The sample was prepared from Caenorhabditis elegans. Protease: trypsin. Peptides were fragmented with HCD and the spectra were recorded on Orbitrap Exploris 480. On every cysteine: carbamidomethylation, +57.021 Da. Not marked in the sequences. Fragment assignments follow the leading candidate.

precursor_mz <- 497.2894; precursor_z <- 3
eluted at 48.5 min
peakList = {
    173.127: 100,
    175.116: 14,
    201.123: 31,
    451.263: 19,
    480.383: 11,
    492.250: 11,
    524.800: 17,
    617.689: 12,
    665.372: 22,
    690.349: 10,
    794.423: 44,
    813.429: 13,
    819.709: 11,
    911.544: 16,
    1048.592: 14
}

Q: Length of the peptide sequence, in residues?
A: Number of residues: 12.

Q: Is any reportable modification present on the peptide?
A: Modifications to report: none.

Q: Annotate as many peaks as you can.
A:
a2 173.127
b2 201.123
y3 451.263
y8++ 524.800
y7 911.544
y8 1048.592
y1 175.116
b7 813.429

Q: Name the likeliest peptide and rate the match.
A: SLIQHYALIIYR
Confidence: very high
Alternatives: none in contention

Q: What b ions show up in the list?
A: b2 and b7.

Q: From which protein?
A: Insulin-like receptor (daf-2, Q968Y9), residues 255 to 266.